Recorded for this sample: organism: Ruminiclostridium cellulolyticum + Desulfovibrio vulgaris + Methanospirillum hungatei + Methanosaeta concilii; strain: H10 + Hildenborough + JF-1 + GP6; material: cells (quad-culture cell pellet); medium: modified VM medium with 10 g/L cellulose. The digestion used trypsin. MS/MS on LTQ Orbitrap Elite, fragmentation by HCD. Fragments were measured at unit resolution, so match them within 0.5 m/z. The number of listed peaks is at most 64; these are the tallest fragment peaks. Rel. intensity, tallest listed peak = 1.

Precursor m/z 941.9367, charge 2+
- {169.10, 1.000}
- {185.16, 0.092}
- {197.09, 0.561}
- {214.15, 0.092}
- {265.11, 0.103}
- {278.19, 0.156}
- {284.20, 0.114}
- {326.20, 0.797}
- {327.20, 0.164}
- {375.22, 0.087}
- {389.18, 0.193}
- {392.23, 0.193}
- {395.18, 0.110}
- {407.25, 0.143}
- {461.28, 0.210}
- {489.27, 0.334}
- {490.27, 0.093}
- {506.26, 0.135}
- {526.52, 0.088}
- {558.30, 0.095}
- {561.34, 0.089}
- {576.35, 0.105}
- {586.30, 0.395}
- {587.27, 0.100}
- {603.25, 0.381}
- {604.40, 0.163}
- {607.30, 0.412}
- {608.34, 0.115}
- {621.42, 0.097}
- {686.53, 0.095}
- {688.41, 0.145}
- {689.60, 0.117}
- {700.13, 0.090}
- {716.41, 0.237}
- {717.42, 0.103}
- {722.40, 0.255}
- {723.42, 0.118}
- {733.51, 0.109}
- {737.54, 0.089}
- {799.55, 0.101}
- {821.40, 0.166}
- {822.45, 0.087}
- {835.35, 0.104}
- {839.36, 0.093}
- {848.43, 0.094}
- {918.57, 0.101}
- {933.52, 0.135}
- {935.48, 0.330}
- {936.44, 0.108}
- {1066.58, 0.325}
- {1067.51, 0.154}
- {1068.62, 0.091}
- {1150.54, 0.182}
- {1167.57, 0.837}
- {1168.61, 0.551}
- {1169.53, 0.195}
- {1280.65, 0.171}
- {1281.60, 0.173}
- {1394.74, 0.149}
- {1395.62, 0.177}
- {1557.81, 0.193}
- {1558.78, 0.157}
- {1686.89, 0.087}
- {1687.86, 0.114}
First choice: PVEYNITMNVDTNNMK, probability 99%
Modified residues: none; Chemical formula: C79H127N21O28S2; Share of listed intensity explained: 76%; Protein match: Ig-like, group 2 (Ccel_3406, B8I1Q9); Position in protein: 255-270; Taxon: Ruminiclostridium cellulolyticum; Cleavage: one end was not made by the enzyme
Fragment assignments: 169.10 -> a2+; 197.09 -> b2+; 278.19 -> y2+; 326.20 -> b3+; 375.22 -> y3-NH3+; 392.23 -> y3+; 461.28 -> a4+; 489.27 -> b4+; 490.27 -> b4+ M+1; 506.26 -> y4+; 586.30 -> b5-NH3+; 587.27 -> b5-NH3+ M+1; 603.25 -> b5+; 604.40 -> b5+ M+1; 607.30 -> y5+; 608.34 -> y5+ M+1; 688.41 -> a6+; 716.41 -> b6+; 717.42 -> b6+ M+1; 722.40 -> y6+; 723.42 -> y6+ M+1; 799.55 -> b7-H2O+; 821.40 -> y7+; 822.45 -> y7+ M+1; 935.48 -> y8+; 936.44 -> y8+ M+1; 1066.58 -> y9+; 1067.51 -> y9+ M+1; 1150.54 -> y10-NH3+; 1167.57 -> y10+; 1168.61 -> y10+ M+1; 1280.65 -> y11+; 1281.60 -> y11+ M+1; 1394.74 -> y12+; 1557.81 -> y13+; 1558.78 -> y13+ M+1; 1686.89 -> y14+